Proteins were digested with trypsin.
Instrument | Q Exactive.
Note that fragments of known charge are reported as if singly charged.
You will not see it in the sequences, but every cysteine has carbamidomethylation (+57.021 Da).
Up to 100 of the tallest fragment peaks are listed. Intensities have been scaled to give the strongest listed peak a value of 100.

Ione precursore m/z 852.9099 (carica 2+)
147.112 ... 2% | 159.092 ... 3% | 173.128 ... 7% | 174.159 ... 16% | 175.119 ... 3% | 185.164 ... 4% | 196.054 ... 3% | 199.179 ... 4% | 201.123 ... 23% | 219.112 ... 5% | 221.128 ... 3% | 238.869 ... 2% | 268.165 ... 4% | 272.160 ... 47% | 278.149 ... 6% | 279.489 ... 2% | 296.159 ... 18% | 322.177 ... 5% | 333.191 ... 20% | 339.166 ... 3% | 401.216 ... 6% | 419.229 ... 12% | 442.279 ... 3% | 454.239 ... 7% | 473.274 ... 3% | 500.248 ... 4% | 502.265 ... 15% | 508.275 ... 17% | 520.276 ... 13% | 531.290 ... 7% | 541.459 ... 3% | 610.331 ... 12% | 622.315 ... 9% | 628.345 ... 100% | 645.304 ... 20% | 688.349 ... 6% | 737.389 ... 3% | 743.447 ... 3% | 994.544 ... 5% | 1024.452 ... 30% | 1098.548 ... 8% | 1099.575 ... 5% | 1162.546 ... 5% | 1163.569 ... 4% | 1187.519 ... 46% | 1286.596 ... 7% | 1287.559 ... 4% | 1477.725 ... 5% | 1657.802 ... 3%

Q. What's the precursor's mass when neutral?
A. Take the m/z, subtract 1.00728, multiply what remains by 2, and you get 1703.805 Da.

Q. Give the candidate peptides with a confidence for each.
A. SLAFVYGETDNPYTK
Match confidence: 0.99
Other possibilities: none found

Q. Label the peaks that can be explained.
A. 147.112 = y1, 173.128 = a2, 201.123 = b2, 272.160 = b3, 401.216 = b4-H2O, 419.229 = b4, 508.275 = y4, 622.315 = y5, 1024.452 = y9, 1187.519 = y10, 1286.596 = y11

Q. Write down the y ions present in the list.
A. y1, y4, y5, y9, y10 and y11.

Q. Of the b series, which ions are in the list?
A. b2, b3 and b4.

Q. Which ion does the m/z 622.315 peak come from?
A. What appears at m/z 622.315 is y5, namely the last 5 residues (NPYTK), charge 1+.

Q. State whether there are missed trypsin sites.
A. It has none.